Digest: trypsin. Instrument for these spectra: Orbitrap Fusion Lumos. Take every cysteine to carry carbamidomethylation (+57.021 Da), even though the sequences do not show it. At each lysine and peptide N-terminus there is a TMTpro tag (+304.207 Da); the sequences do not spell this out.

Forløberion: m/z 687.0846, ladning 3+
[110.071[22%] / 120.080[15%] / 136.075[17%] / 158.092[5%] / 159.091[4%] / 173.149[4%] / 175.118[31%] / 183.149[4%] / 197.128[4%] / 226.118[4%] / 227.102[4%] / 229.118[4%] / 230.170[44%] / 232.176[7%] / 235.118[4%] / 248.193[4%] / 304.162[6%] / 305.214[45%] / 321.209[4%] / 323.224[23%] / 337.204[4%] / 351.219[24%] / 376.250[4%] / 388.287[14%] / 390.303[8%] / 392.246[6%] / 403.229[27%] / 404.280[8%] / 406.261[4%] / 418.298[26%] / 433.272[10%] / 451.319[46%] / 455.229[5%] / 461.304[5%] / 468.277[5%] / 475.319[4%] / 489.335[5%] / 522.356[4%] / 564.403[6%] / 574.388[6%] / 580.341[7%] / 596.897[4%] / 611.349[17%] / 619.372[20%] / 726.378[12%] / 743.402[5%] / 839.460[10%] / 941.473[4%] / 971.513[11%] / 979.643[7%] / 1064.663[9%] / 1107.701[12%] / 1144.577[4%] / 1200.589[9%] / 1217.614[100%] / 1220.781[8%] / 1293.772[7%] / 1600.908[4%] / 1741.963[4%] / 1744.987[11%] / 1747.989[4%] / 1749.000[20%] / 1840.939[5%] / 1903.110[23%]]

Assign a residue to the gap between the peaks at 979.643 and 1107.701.
The peaks are 128.058 apart, matching glutamine (Q) with residue mass 128.059.

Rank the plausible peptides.
LKEQLLDCK, probability 99%

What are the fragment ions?
y1 451.319 | y2 611.349 | y3 726.378 | y4 839.460 | b1 418.298 | b3 979.643 | b4 1107.701 | b5 1220.781 | a1 390.303 | intact tag 305.214

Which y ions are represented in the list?
y1, y2, y3 and y4.

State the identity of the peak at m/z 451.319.
m/z 451.319 represents y1, namely the last residue (K), charge 1+.

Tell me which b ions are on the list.
b1, b3, b4 and b5.

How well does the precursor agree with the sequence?
The computed m/z is 687.0849; the error is therefore -0.4 ppm.